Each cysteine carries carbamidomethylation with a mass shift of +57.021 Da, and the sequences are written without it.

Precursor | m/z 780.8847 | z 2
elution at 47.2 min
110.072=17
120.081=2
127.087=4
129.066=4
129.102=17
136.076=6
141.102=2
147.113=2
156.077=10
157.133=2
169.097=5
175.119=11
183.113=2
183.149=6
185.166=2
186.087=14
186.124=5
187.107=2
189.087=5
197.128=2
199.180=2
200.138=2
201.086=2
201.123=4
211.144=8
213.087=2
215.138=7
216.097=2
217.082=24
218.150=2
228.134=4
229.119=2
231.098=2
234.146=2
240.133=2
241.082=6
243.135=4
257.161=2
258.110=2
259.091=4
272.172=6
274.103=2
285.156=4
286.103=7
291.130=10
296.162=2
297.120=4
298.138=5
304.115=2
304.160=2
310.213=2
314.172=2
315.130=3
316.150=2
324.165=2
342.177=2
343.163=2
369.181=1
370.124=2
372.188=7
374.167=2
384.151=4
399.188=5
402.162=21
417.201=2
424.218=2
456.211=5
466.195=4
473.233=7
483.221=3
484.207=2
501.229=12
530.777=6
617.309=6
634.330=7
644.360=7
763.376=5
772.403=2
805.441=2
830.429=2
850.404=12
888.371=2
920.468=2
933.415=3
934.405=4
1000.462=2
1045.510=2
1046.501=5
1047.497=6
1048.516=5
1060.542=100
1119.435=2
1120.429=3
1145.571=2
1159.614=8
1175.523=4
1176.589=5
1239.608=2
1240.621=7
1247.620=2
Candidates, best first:
1) SEGQVPISEFTNPR [99%]
Modifications: none | Monoisotopic mass: 1559.7580 Da | Mass error: -2.0 ppm | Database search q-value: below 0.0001 | Protein's organism: Myxococcus xanthus | Precursor neutral mass: 1559.755 Da
Fragment assignments:
1060.542  y9
217.082  b2
402.162  b4
186.087  int(GQ)
501.229  b5
850.404  y7
175.119  y1
1159.614  y10
211.144  int(PI)
473.233  a5
634.330  y5
183.149  int(PI-CO)
272.172  y2
617.309  y5-NH3
530.777  y9++
189.087  a2
763.376  y6
228.134  int(QV)
201.123  int(IS)
297.120  int(EGQ-H2O)
285.156  int(GQV)
384.151  b4-H2O
483.221  b5-H2O
315.130  int(EGQ)
274.103  b3
484.207  b5-NH3
197.128  int(VP)
120.081  immonium F
183.113  int(IS-H2O)
200.138  int(QV-CO)
310.213  int(VPI)
374.167  a4
216.097  int(TN)

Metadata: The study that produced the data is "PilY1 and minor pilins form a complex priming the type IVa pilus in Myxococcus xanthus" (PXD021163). Origin (species): Myxococcus xanthus DK 1622. Sample conditions: strain: DK1622 derivative. The protease here was trypsin. Run on Q Exactive.